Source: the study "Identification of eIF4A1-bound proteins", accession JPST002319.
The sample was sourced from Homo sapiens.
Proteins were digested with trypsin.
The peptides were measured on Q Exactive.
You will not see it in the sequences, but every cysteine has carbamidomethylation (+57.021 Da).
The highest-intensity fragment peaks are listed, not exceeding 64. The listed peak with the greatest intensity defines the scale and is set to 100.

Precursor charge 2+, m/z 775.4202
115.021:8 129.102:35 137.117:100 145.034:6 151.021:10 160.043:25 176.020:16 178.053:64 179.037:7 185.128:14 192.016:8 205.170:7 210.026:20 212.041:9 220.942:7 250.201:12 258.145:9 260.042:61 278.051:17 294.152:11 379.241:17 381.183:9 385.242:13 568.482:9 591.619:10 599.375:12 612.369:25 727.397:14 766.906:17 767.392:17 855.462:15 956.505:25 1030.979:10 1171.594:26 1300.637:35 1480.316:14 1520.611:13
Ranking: {"LK[Label:13C(6)15N(2)]ESQTQDNITVR[Label:13C(6)15N(4)]": "confident"}
Modified residues: a heavy SILAC label on K2 and a heavy SILAC label on R13
Intensity explained: 29%
Bonds covered: 8 of 12
Protein: Regulator of nonsense transcripts 1 (UPF1, Q92900)
Protein's organism: Homo sapiens
What each peak is:
115.021 8 unknown
129.102 35 unknown
137.117 100 unknown
145.034 6 unknown
151.021 10 unknown
160.043 25 unknown
176.020 16 unknown
178.053 64 unknown
179.037 7 unknown
185.128 14 y1
192.016 8 unknown
205.170 7 unknown
210.026 20 unknown
212.041 9 unknown
220.942 7 unknown
250.201 12 b2
258.145 9 unknown
260.042 61 unknown
278.051 17 unknown
294.152 11 unknown
379.241 17 b3
381.183 9 unknown
385.242 13 y3
568.482 9 unknown
591.619 10 unknown
599.375 12 unknown
612.369 25 y5
727.397 14 y6
766.906 17 prec-NH3^2+
767.392 17 unknown
855.462 15 y7
956.505 25 y8
1030.979 10 unknown
1171.594 26 y10
1300.637 35 y11
1480.316 14 unknown
1520.611 13 unknown